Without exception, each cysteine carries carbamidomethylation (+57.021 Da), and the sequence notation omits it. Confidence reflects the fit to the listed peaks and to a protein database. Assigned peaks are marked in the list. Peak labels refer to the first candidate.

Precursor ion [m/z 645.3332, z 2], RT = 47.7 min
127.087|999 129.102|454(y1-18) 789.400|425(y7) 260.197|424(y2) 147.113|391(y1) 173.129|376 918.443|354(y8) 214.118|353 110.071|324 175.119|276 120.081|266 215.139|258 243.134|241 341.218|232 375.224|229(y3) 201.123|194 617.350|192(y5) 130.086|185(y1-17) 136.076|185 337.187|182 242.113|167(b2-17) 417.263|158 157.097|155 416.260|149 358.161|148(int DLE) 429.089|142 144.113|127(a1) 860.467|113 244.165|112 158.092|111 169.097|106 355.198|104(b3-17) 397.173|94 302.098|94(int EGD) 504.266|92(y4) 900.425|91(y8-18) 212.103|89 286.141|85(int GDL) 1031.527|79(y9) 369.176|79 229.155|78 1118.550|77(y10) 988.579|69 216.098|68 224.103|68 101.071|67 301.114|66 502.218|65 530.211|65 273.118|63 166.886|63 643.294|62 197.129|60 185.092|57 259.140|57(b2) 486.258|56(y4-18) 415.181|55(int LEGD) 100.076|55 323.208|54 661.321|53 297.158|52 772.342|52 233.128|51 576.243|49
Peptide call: (carb)-KSLEGDLEDLK (0.99)
Modifications: carbamylation on the N-terminus | Formula: C54H92N14O22 | Precursor error: +0.6 ppm | Bonds covered: 9 of 10 | Species: Homo sapiens

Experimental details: The sample analysed here came from Homo sapiens. Recorded for this sample: clinical group: histologically normal; time: adult; material: monocytes; extract: SDS-PAGE gel protein fractionation; method: gel fractionation, LTQ Orbitrap Velos; fraction: 21. enzyme=trypsin. The technique used to fragment the peptides was HCD.